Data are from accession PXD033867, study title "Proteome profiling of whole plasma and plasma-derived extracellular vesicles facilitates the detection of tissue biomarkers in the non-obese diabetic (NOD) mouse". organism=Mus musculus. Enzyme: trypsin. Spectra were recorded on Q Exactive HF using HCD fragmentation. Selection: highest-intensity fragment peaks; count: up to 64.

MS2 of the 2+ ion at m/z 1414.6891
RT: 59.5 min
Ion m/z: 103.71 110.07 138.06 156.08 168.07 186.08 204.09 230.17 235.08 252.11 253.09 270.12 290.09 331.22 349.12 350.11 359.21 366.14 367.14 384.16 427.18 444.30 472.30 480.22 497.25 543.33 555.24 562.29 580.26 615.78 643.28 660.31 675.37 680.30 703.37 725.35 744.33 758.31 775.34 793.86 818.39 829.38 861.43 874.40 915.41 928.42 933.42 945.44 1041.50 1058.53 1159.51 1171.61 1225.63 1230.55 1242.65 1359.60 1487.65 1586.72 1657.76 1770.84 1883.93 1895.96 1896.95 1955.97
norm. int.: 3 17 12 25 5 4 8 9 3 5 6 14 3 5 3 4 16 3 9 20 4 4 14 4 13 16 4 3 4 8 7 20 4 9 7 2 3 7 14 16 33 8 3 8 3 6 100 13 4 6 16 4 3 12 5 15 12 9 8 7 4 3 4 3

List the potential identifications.
[TMT6plex]-ELAC[Carbamidomethyl]DDPEAEQVALLAVDYLNNH
Probability: 99%

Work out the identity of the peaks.
y1+ = 156.08, y2+ = 270.12, y3+ = 384.16, y4+ = 497.25, y5+ = 660.31, y6+ = 775.34, y7+ = 874.40, y8+ = 945.44, y9+ = 1058.53, y10+ = 1171.61, y11+ = 1242.65, y17+ = 1895.96, b1+ = 359.21, b2+ = 472.30, b3+ = 543.33, b4+ = 703.37, b5+ = 818.39, b6+ = 933.42, b8+ = 1159.51, b9+ = 1230.55, b10+ = 1359.60, b11+ = 1487.65, b12+ = 1586.72, b13+ = 1657.76, b14+ = 1770.84, b15+ = 1883.93, y2-H2O+ = 252.11, y2-NH3+ = 253.09, y3-NH3+ = 367.14, y4-NH3+ = 480.22, y5-NH3+ = 643.28, y6-NH3+ = 758.31, y8-NH3+ = 928.42, y9-NH3+ = 1041.50, y11-NH3+ = 1225.63, b6-H2O+ = 915.41, a1+ = 331.22, a2+ = 444.30, a4+ = 675.37, PEAE internal = 427.18, PEAEQ internal = 555.24, Imm-H = 110.07, whole tag = 230.17, y17+ M+1 = 1896.95